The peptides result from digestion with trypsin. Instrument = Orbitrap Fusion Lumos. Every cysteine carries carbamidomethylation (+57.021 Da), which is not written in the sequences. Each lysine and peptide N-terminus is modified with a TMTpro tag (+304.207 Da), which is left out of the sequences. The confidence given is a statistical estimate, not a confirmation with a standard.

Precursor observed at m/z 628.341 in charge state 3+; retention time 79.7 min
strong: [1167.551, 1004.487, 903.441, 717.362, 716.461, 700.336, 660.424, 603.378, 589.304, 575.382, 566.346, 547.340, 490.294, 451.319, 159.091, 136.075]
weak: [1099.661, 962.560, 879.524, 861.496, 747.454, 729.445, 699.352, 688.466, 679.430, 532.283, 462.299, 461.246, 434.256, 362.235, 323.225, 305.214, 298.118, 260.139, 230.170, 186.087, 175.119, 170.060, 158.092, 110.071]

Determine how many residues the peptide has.
Residues: 14.

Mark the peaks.
y(1) +R 175.119, y(4) +NAT 461.246, y(5) +A 532.283, y(6) +G 589.304, y(7) +Q 717.362, y(8) +W 903.441, y(9) +T 1004.487, y(10) +Y 1167.551, b(1) +G 362.235, b(2) +Q 490.294, b(3) +I 603.378, b(4) +I 716.461, b(5) +Y 879.524, y(1)-NH3 158.092, y(7)-H2O 699.352, y(7)-NH3 700.336, b(6)-H2O 962.560, a(2) 462.299, a(3) 575.382, a(4) 688.466, QG internal 186.087, Imm-Y 136.075, Imm-W 159.091, cleaved tag 305.214

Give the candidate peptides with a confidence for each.
1. GQIIYTWQGANATR, 0.99